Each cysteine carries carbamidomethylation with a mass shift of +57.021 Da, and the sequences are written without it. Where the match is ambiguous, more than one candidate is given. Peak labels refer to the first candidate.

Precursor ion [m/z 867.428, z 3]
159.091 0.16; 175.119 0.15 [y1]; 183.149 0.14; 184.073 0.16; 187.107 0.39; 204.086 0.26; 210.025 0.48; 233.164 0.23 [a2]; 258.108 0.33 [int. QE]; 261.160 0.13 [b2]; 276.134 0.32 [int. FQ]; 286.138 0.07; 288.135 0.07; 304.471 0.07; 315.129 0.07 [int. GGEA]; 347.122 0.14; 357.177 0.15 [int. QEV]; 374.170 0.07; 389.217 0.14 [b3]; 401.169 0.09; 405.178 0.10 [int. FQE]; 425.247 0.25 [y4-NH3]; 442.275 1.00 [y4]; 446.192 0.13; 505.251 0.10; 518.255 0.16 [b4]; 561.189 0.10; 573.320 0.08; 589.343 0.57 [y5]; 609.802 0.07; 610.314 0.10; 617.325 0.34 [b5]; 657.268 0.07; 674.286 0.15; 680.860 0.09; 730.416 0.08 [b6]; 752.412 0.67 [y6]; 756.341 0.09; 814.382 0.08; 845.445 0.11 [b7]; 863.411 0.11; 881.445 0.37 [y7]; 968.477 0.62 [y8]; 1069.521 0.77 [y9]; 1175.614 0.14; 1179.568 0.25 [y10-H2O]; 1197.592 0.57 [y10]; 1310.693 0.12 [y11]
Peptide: IFQEVIDMGGEAIQTSEYFPLGR, probability 99%
Modified residues: none
Matched intensity: 69%
Protein: Alpha-amylase (LOC100136478, A0ABM3EGJ1)
Protein's organism: Salmo salar
Observed mass: 2599.262 Da
Residues whose order the peaks leave open: I1-F2, M8-A12, P20-G22

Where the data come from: Sample origin: Salmo salar. The sample: material: blood plasma. Proteolysis: trypsin. Instrument for these spectra: Q Exactive.